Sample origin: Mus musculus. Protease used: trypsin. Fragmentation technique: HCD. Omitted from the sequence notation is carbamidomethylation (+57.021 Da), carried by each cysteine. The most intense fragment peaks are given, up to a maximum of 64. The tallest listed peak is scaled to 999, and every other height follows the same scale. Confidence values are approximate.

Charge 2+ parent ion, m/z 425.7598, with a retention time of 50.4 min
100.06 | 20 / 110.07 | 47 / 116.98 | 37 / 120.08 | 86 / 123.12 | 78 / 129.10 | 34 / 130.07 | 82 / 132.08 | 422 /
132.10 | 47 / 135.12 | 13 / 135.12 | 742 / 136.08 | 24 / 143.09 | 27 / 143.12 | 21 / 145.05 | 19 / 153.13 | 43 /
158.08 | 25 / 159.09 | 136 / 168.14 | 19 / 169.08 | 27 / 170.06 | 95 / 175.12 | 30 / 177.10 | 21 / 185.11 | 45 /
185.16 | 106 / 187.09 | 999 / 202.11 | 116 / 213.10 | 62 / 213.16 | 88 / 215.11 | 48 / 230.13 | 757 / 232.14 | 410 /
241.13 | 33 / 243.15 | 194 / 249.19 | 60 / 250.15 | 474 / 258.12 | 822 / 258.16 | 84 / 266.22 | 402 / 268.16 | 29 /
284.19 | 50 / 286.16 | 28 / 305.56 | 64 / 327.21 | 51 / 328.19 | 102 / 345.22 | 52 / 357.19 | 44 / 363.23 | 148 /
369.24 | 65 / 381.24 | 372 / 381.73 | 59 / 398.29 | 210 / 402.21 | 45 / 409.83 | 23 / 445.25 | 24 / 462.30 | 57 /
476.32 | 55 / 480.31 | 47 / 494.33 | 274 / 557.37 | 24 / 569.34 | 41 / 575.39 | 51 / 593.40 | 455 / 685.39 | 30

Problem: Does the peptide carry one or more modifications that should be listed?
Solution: Yes, it carries a heavy SILAC label on K7.

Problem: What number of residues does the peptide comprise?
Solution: It contains 7 residues.

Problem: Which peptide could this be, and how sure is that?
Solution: WLGILDK[Label:13C(6)] [95%]

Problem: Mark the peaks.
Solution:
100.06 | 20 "?" / 110.07 | 47 "?" / 116.98 | 37 "?" / 120.08 | 86 "?" / 123.12 | 78 "?" / 129.10 | 34 "?" / 130.07 | 82 "?" / 132.08 | 422 "?" /
132.10 | 47 "?" / 135.12 | 13 "?" / 135.12 | 742 "y1-H2O+" / 136.08 | 24 "?" / 143.09 | 27 "?" / 143.12 | 21 "?" / 145.05 | 19 "?" / 153.13 | 43 "y1+" /
158.08 | 25 "?" / 159.09 | 136 "Imm-W" / 168.14 | 19 "?" / 169.08 | 27 "?" / 170.06 | 95 "?" / 175.12 | 30 "?" / 177.10 | 21 "?" / 185.11 | 45 "?" /
185.16 | 106 "?" / 187.09 | 999 "?" / 202.11 | 116 "?" / 213.10 | 62 "?" / 213.16 | 88 "?" / 215.11 | 48 "?" / 230.13 | 757 "?" / 232.14 | 410 "?" /
241.13 | 33 "?" / 243.15 | 194 "?" / 249.19 | 60 "?" / 250.15 | 474 "y2-H2O+" / 258.12 | 822 "?" / 258.16 | 84 "?" / 266.22 | 402 "?" / 268.16 | 29 "y2+" /
284.19 | 50 "?" / 286.16 | 28 "?" / 305.56 | 64 "?" / 327.21 | 51 "?" / 328.19 | 102 "?" / 345.22 | 52 "?" / 357.19 | 44 "b3+" / 363.23 | 148 "y3-H2O+" /
369.24 | 65 "?" / 381.24 | 372 "y3+" / 381.73 | 59 "?" / 398.29 | 210 "?" / 402.21 | 45 "?" / 409.83 | 23 "?" / 445.25 | 24 "?" / 462.30 | 57 "?" /
476.32 | 55 "y4-H2O+" / 480.31 | 47 "?" / 494.33 | 274 "y4+" / 557.37 | 24 "?" / 569.34 | 41 "?" / 575.39 | 51 "?" / 593.40 | 455 "?" / 685.39 | 30 "?"